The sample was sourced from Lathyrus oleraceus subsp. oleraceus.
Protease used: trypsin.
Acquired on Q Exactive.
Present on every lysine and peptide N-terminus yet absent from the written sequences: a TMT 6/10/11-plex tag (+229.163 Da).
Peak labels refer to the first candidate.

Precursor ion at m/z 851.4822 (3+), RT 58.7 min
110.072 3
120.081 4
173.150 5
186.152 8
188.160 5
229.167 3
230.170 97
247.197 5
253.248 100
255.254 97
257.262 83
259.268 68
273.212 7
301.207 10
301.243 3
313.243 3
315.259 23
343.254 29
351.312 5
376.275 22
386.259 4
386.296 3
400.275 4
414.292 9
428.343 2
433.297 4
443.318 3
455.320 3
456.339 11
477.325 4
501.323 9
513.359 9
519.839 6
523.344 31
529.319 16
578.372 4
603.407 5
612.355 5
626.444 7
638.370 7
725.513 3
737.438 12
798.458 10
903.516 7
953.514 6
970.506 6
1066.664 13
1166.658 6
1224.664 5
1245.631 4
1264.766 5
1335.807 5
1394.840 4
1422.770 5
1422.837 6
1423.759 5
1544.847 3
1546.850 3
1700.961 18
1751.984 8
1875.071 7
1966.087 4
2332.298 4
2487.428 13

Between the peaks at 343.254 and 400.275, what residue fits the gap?
The gap comes to 57.021. The residue that fits is glycine (G), residue mass 57.021.

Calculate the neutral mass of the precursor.
2551.425 Da, the result of (m/z minus 1.00728) times 3.

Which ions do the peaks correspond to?
376.275 is y1; 523.344 is y2; 638.370 is y3; 737.438 is y4; 953.514 is y6; 1224.664 is y9; 1422.770 is y11; 343.254 is b1; 400.275 is b2; 529.319 is b3; 1700.961 is b12; 612.355 is b4-CH4SO; 1066.664 is b6-CH4SO; 1264.766 is b8-CH4SO; 1335.807 is b9-CH4SO; 1422.837 is b10-CH4SO; 1751.984 is b13-CH4SO; 1966.087 is b15-CH4SO; 315.259 is a1; 501.323 is a3; 120.081 is immonium F; 230.170 is cleaved tag

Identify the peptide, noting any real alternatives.
IGEM[+15.9949]PKPTASITDVDFK
Estimated confidence: firm

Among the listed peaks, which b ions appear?
b1, b2, b3 and b12.